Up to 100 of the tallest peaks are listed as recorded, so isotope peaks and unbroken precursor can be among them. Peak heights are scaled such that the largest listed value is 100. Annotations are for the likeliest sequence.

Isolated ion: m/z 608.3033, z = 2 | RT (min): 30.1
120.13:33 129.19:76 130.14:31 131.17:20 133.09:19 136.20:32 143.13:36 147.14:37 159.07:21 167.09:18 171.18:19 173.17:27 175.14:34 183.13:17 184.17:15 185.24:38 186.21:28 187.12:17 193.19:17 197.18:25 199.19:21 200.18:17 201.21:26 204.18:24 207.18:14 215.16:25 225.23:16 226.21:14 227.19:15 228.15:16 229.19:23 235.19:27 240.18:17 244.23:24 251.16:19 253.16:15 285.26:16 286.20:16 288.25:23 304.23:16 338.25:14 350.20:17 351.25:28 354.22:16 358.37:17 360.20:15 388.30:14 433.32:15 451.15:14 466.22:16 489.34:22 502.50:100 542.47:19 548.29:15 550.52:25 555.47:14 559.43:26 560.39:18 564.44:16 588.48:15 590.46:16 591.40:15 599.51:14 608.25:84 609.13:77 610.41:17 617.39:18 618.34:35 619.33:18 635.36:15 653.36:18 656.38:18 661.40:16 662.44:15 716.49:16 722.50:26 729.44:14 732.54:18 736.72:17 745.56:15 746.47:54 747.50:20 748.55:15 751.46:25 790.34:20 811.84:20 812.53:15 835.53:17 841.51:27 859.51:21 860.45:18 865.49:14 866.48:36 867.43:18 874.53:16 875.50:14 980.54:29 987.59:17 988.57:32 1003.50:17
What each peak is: 502.50 y(9) 2+, 129.19 y(1)-H2O, 185.24 a(2), 147.14 y(1), 866.48 y(8), 120.13 F immonium, 351.25 y(3), 751.46 y(7), 204.18 y(2), 867.43 y(8) iso1, 617.39 b(6)-H2O, 1003.50 y(9), 350.20 b(3), 466.22 y(4), 635.36 b(6), 599.51 precursor-H2O 2+, 865.49 b(8)
First choice: VLHDGLDDFGK
P(correct): 99%
Other possibilities: none close
Formula: C54H82N14O18 | Monoisotopic mass: 1214.5932 Da | Intensity explained: 23% | Bonds covered: 8 of 10 | Protein match: Dipeptidase (A0A913X2U5) | Taxon: Exaiptasia diaphana | Neutral mass: 1214.592 Da | Order not shown by the fragments: V1-L2, G5-L6

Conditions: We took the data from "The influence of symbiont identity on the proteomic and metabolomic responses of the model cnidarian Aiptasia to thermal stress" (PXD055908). Organism(s): Exaiptasia diaphana. Experimental condition: material: host tissue fraction (symbionts removed). Enzyme used for proteolysis: trypsin. Fragmentation: HCD; instrument: Orbitrap Fusion Lumos. Fragment masses are of low resolution, good to about 0.5 m/z.